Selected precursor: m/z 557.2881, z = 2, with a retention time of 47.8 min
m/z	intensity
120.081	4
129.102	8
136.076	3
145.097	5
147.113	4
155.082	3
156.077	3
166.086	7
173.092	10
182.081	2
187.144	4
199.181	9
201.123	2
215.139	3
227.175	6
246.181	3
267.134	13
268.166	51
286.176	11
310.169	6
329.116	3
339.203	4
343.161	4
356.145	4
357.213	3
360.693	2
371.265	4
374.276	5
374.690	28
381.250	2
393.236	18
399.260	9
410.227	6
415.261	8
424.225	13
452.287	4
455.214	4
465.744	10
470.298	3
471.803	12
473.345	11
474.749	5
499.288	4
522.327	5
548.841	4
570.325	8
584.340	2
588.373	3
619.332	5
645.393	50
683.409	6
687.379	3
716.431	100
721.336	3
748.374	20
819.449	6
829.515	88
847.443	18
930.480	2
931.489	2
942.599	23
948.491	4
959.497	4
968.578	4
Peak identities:
  166.086 y1+
  267.134 y2+
  721.336 y6+
  393.236 b3+
  619.332 b5+
  310.169 b5++
  748.374 b6+
  374.690 b6++
  847.443 b7+
  424.225 b7++
  948.491 b8+
  474.749 b8++
  930.480 b8-H2O+
  465.744 b8-H2O++
  819.449 a7+
  356.145 internal PEE
  455.214 internal PEEV
  120.081 immonium F
  931.489 b8-H2O+ isotope
Call: RVHPEEVTF
Confidence: firm, 99%
PTMs: none
Molecular formula: C50H76N14O15
Explained intensity: 25%
Backbone bonds with an ion: 5 of 8
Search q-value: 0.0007
Protein match: NACHT, LRR and PYD domains-containing protein 1 (NLRP1, Q9C000)
Protein's organism: Homo sapiens
Measured neutral mass: 1112.562 Da
Stretches of unproven order: R1-H3, P4-E5
Likely co-fragmented peptide: ATILAGDVKVK (2+), giving y1+ 147.113, b2+ 173.092, y2+ 246.181, b3+ 286.176, y3+ 374.276, b4+ 399.260, b5+ 470.298, y4+ 473.345, y5+ 588.373, y6+ 645.393, y7+ 716.431, y8+ 829.515, y9+ 942.599, b10+ 968.578

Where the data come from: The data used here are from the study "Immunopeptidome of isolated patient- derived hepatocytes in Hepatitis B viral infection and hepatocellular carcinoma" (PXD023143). Source species: Homo sapiens. The sample: extract: HLA-I bound peptides (immunoprecipitation). Prep note: protease digestion skipped. Precursors were fragmented using HCD; instrument: Orbitrap Fusion Lumos.